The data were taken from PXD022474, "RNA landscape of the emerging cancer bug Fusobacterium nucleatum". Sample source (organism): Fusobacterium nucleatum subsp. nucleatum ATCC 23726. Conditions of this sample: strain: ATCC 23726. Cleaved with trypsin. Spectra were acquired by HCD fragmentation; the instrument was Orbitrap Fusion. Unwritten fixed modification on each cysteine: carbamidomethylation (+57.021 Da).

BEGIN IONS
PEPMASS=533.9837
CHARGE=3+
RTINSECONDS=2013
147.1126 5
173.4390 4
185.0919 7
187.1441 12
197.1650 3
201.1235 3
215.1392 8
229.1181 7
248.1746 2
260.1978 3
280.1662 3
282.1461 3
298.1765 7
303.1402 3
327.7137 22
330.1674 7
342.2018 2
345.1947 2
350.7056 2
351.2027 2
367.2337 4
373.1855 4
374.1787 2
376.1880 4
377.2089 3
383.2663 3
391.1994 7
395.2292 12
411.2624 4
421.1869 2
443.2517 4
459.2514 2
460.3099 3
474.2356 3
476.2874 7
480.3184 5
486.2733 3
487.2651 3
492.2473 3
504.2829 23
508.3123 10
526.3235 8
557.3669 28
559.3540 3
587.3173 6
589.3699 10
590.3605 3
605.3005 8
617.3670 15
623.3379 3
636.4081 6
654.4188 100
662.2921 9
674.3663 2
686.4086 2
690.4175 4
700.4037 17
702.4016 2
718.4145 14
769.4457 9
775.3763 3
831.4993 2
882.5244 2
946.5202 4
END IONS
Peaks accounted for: 147.1126 -> y1, 260.1978 -> y2, 187.1441 -> y3^2, 460.3099 -> y4, 557.3669 -> y5, 654.4188 -> y6, 327.7137 -> y6^2, 769.4457 -> y7, 882.5244 -> y8, 391.1994 -> b3, 504.2829 -> b4, 617.3670 -> b5, 718.4145 -> b6, 831.4993 -> b7, 946.5202 -> b8, 636.4081 -> y6-H2O, 373.1855 -> b3-H2O, 486.2733 -> b4-H2O, 700.4037 -> b6-H2O, 350.7056 -> b6-H2O^2, 248.1746 -> a2, 476.2874 -> a4, 589.3699 -> a5, 690.4175 -> a6, 185.0919 -> internal-PS, 201.1235 -> internal-SL, 215.1392 -> internal-IT, 229.1181 -> internal-DI, 280.1662 -> internal-PSL-H2O, 282.1461 -> internal-PPS, 298.1765 -> internal-PSL, 330.1674 -> internal-TLD, 342.2018 -> internal-DII, 376.1880 -> internal-FDI, 395.2292 -> internal-PPSL, 411.2624 -> internal-PSLI, 443.2517 -> internal-DIIT, 508.3123 -> internal-PPSLI
Interpretation: KFDIITLDPPSLIK
How sure: secure
PTMs: none; Share of listed intensity explained: 81%; Backbone bonds with an ion: 11 of 13; Protein match: Met-10+ like-protein (HMPREF0397_0168, D5RAD3); Organism: Fusobacterium nucleatum; Order not shown by the fragments: K1-D3